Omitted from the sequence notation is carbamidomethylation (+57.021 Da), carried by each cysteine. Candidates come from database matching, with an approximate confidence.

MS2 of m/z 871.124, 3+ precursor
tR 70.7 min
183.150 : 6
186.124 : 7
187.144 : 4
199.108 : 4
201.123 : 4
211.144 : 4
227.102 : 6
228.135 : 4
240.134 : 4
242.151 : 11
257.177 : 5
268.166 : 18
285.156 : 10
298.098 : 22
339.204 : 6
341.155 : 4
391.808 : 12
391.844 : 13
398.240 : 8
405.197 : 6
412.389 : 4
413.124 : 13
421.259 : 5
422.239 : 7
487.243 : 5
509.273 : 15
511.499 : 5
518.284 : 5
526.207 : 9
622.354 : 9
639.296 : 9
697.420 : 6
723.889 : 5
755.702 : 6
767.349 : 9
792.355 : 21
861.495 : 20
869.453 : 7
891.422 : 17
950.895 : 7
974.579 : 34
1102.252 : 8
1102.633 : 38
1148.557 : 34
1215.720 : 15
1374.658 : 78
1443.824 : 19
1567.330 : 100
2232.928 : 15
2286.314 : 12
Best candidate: LQIGNILPIGAM[Oxidation]PEGTVVCNLEEK - 90%
Chemical formula: C113H191N29O37S2; Calculated monoisotopic mass: 2610.3397 Da; Backbone bonds with an ion: 8 of 23; From protein: Large ribosomal subunit protein uL2 (G4LY29); Precursor neutral mass: 2610.350 Da; Order not shown by the fragments: L1-Q2, I3-M12, G15-V17, C19-N20, E22-K24
Matched peaks: b2 (242.15); int(PIG) (268.17); int(IGN) (285.16); int(PIGA) (339.20); int(IGNI) (398.24); y3 (405.20); y8-NH3^2 (487.24); b5-NH3 (509.27); y4 (518.28); b6-NH3 (622.35); y11^2 (639.30); y6 (792.36); y7 (891.42); y10 (1148.56); y12 (1374.66)

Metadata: Species sampled: Schistosoma mansoni. The sample: material: esophageal fragment; time: adult, 45 days after mouse infection. The proteins were cleaved with trypsin.